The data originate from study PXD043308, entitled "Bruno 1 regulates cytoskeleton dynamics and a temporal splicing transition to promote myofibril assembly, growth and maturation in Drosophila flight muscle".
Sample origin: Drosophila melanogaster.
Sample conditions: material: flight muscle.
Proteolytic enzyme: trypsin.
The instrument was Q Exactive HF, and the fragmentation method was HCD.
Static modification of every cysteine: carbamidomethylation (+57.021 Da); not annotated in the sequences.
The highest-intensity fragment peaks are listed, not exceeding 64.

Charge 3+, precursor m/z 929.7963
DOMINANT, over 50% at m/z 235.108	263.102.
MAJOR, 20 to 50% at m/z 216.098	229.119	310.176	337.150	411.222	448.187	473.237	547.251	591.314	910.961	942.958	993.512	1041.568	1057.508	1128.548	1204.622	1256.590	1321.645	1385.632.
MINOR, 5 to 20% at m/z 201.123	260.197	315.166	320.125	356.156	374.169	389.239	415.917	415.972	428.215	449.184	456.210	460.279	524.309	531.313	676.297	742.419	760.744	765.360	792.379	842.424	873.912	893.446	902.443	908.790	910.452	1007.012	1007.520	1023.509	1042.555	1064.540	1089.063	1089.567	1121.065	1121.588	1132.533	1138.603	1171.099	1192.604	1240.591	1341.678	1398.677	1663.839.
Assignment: DFGQVEVKPEM[+15.9949]IGHYLGEFALTYK
Estimated confidence: confident
Intensity explained: 50%
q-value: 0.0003
Organism: Drosophila melanogaster
Neutral mass: 2786.367 Da
Peak labels: 201.12 -> int VE-CO | 229.12 -> int VE | 235.11 -> a2 | 263.10 -> b2 | 310.18 -> y2 | 320.13 -> b3 | 411.22 -> y3 | 448.19 -> b4 | 524.31 -> y4 | 547.25 -> b5 | 676.30 -> b6 | 742.42 -> y6 | 792.38 -> b14++ | 842.42 -> y22+++ | 873.91 -> b15++ | 910.45 -> y8-H2O | 910.96 -> y16-CH4SO++ | 942.96 -> y16++ | 1007.01 -> y17++ | 1007.52 -> y17++ isotope | 1041.57 -> y9 | 1089.06 -> y19-CH4SO++ | 1089.57 -> y19-CH4SO++ isotope | 1121.07 -> y19++ | 1132.53 -> b20++ | 1204.62 -> y10 | 1341.68 -> y11